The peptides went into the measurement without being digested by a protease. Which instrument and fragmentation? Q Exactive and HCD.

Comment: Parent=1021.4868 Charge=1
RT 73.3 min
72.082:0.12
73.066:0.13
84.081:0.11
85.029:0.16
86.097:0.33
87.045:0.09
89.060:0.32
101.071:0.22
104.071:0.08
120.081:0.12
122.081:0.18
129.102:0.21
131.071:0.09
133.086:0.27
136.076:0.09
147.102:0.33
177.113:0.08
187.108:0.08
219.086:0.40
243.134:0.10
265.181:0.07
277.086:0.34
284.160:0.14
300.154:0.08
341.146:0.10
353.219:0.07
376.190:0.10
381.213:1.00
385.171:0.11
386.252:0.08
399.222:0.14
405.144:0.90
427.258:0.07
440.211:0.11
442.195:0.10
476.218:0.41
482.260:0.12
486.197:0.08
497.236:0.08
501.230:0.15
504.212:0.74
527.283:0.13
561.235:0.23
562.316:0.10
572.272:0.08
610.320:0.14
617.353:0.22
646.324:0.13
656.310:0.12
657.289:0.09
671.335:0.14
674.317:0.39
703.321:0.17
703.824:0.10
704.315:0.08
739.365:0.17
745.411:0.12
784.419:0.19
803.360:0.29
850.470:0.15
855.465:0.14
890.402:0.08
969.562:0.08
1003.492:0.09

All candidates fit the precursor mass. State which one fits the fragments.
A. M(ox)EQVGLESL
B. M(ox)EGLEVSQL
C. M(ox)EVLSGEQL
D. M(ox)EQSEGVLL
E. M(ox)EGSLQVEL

A (M(ox)EQVGLESL). The b and y ion matches total 9 for A, 3 for B, 3 for C, 5 for D and 3 for E.

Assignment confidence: almost certain
Peak labels:
mz,ion
72.082,imm. V
86.097,imm. L/I
101.071,imm. Q
277.086,b2
300.154,int. GLE
341.146,b3-CH4SO
399.222,int. VGLE
405.144,b3
440.211,b4-CH4SO
476.218,a4
486.197,b4-H2O
497.236,b5-CH4SO
504.212,b4
561.235,b5
610.320,b6-CH4SO
617.353,y6
646.324,a6
656.310,b6-H2O
657.289,b6-NH3
674.317,b6
739.365,b7-CH4SO
745.411,y7
803.360,b7
890.402,b8
1003.492,prec-H2O